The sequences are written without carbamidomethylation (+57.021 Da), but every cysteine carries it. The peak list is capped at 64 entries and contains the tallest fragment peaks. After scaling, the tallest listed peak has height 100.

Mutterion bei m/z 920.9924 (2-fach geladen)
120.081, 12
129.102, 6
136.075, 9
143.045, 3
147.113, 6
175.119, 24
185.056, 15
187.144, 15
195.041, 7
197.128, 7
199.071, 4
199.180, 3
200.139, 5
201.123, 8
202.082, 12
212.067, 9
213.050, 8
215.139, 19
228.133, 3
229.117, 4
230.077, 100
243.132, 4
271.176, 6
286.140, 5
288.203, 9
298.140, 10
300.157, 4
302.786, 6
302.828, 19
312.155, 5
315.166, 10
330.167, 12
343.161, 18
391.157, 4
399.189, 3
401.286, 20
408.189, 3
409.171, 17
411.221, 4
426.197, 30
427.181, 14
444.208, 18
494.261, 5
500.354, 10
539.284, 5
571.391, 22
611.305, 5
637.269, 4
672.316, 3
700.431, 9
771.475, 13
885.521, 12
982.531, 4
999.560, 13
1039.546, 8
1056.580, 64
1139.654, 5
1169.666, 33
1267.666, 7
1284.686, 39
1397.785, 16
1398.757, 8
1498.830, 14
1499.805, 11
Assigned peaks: 175.12 y1; 187.14 internal IT-CO; 197.13 internal IT-H2O; 200.14 internal NI-CO; 201.12 internal LD-CO; 202.08 a2; 212.07 b2-H2O; 213.05 b2-NH3; 215.14 internal IT; 228.13 internal NI; 229.12 internal LD; 230.08 b2; 271.18 y2-NH3; 286.14 internal DLG; 288.20 y2; 300.16 internal EAV; 312.16 internal TLD-H2O; 315.17 a3; 330.17 internal TLD; 343.16 b3; 401.29 y3; 426.20 b4-H2O; 427.18 b4-NH3; 444.21 b4; 500.35 y4; 539.28 b5-H2O; 571.39 y5; 672.32 b6; 700.43 y6; 771.48 y7; 885.52 y8; 982.53 y9-NH3; 999.56 y9; 1039.55 y10-NH3; 1056.58 y10; 1169.67 y11; 1267.67 y12-NH3; 1284.69 y12; 1397.79 y13; 1498.83 y14
ID: DNITLDLGNNAEAVILR
Confidence: 99%
Alternative assignments: none found
Chemical formula: C78H133N23O28 | Mass error: +0.7 ppm | Share of listed intensity explained: 79% | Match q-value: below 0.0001 | Protein's organism: Proteus mirabilis | Order not fixed by the main ion series: D1-N2

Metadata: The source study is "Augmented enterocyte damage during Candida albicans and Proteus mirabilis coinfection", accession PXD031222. The study covers Candida albicans and Proteus mirabilis HI4320. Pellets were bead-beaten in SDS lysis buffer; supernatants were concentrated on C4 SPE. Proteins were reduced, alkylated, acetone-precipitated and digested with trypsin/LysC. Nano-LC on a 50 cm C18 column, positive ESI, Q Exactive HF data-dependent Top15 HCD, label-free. The sample was digested using trypsin. Mass spectrometer: Q Exactive HF.